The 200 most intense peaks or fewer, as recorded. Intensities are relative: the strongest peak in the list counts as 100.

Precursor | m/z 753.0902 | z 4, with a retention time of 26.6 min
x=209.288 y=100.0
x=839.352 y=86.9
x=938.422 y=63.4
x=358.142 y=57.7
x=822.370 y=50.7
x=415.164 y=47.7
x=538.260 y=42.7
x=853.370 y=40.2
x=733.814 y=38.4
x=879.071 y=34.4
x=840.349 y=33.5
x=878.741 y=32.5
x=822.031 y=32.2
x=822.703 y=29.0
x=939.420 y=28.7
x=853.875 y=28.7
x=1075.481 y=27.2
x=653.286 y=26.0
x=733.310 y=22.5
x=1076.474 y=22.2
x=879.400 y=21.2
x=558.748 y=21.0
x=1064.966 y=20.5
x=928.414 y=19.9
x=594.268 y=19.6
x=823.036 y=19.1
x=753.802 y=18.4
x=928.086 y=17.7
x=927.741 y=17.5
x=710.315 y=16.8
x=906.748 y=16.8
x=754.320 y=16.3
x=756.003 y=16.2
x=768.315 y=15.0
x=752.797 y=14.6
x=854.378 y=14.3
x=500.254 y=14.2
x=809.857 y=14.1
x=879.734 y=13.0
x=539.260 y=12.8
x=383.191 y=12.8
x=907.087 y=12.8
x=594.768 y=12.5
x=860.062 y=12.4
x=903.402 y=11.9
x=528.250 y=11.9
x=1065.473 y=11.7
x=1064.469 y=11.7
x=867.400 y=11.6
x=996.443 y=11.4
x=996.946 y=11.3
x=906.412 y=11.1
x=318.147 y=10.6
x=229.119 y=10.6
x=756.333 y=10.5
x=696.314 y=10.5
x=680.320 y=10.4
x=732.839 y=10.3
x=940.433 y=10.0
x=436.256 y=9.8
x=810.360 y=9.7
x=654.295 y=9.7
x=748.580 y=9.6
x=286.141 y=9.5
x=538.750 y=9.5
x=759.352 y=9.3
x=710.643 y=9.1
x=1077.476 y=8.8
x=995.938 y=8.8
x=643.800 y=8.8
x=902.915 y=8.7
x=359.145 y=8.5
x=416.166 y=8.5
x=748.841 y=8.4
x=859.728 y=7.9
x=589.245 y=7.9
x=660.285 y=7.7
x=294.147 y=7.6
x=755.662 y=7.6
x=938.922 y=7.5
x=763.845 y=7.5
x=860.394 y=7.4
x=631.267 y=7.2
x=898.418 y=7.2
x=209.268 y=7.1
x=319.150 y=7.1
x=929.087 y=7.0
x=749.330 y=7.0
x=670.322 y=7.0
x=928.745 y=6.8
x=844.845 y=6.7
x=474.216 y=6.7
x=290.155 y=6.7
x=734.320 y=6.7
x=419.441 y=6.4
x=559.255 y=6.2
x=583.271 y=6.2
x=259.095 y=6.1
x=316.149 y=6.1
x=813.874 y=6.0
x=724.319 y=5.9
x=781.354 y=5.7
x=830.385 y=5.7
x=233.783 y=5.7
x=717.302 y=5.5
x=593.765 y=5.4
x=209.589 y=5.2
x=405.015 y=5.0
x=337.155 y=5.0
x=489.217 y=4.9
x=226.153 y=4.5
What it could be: {"EVM(ox)GIAQHHDAVSGTEQQHVADDYAER": "99%"}
PTMs: oxidation on M3
Elemental formula: C124H189N39O47S
Calculated mass: 3008.3319 Da
Precursor mass error: -0.1 ppm
Bonds covered: 17 of 26
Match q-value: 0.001
Organism: Dictyostelium discoideum
Measured neutral mass: 3008.332 Da
Residues the ladder does not order: E1-V2, A6-Q7, D10-A11, T15-Q18, Y24-R27
Ion assignments: 839.352 is y7+ | 938.422 is y8+ | 358.142 is b3-H2O+ | 822.370 is y22+++ isotope | 415.164 is b4-H2O+ | 538.260 is y4+ | 853.370 is y15++ | 879.071 is y24+++ isotope | 840.349 is y7+ isotope | 878.741 is y24+++ | 822.031 is y22+++ | 822.703 is y22+++ 2nd isotope | 939.420 is y8+ isotope | 853.875 is y15++ isotope | 1075.481 is y9+ | 653.286 is y5+ | 879.400 is y24+++ 2nd isotope | 558.748 is b10-H2O++ | 1064.966 is y19++ isotope | 594.268 is b11-H2O++ | 823.036 is y22+++ 3rd isotope | 927.741 is y25+++ | 756.003 is y20+++ isotope | 768.315 is y6+ | 854.378 is y15++ 2nd isotope | 809.857 is y14++ | 879.734 is y24+++ 3rd isotope | 539.260 is y4+ isotope | 594.768 is b11-H2O++ isotope | 860.062 is y23+++ isotope | 528.250 is b5-H2O+ | 1065.473 is y19++ 2nd isotope | 1064.469 is y19++ | 996.443 is y18++ isotope | 996.946 is y18++ 2nd isotope | 318.147 is y5-H2O++ | 229.119 is b2+ | 756.333 is y20+++ 2nd isotope | 696.314 is b13++ | 810.360 is y14++ isotope | 654.295 is y5+ isotope | 748.580 is precursor-H2O++++ | 286.141 is internal-DAV | 995.938 is y18++ | 643.800 is b12-H2O++ | 902.915 is y16++ | 359.145 is b3-H2O+ isotope | 416.166 is b4-H2O+ isotope | 748.841 is precursor-NH3++++ | 859.728 is y23+++ | 755.662 is y20+++ | 860.394 is y23+++ 2nd isotope | 844.845 is y15-NH3++ | 559.255 is b10-H2O++ isotope | 781.354 is y13++ | 593.765 is y10-NH3++

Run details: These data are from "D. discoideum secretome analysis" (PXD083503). The sample was obtained from Dictyostelium discoideum. The study asks which proteins starved Dictyostelium discoideum amoebae secrete, to list candidate bacteriolytic effectors acting against Pseudomonas aeruginosa. Secreted proteins from a cell-free supernatant of starved cells were identified by LC-MS/MS in a single run. Conditions of this sample: material: culture supernatant (secretome); treatment: starvation; time: 6 h; medium: phosphate buffer-sorbitol with 100 µM CaCl2. Protein cleavage by trypsin. Analysis was carried out on Q Exactive.